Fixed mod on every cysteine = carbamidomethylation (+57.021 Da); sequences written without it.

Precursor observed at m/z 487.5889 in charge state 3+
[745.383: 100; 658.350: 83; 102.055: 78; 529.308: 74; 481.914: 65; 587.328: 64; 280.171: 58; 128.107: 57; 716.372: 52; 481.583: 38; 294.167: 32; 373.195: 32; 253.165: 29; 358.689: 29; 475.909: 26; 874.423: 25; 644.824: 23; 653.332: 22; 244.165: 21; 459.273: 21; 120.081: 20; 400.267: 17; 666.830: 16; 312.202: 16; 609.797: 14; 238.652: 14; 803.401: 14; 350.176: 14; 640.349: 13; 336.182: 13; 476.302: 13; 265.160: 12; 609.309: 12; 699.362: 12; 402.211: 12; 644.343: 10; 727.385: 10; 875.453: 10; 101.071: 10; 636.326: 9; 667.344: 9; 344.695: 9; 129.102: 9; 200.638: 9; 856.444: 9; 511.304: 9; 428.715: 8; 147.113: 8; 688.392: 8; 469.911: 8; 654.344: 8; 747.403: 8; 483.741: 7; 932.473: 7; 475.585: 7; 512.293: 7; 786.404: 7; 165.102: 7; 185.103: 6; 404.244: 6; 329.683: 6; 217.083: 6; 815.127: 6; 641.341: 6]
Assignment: [Acetyl]-IRFQESEERPK
Estimated confidence: very strong
Matched intensity: 75%
Bond coverage: 10 of 10
Protein match: Heat shock 70 kDa protein 4 (HSPA4, P34932)
Organism: Homo sapiens
Order not fixed by the main ion series: none
Marked peaks:
147.113,y1
244.165,y2
400.267,y3
200.638,y3 2+
529.308,y4
265.160,y4 2+
658.350,y5
329.683,y5 2+
745.383,y6
373.195,y6 2+
874.423,y7
653.332,y10 2+
312.202,b2
459.273,b3
587.328,b4
294.167,b4 2+
716.372,b5
358.689,b5 2+
803.401,b6
402.211,b6 2+
609.309,b9 2+
129.102,y1-H2O
511.304,y4-H2O
640.349,y5-H2O
727.385,y6-H2O
428.715,y7-H2O 2+
644.824,y10-NH3 2+
350.176,b5-NH3 2+
128.107,a1
481.583,parent-H2O 3+
481.914,parent-NH3 3+
217.083,internal-ES
101.071,immonium Q
102.055,immonium E
120.081,immonium F

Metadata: The sample material stems from Homo sapiens. The peptides come from proteins digested with trypsin. Ions fragmented via HCD.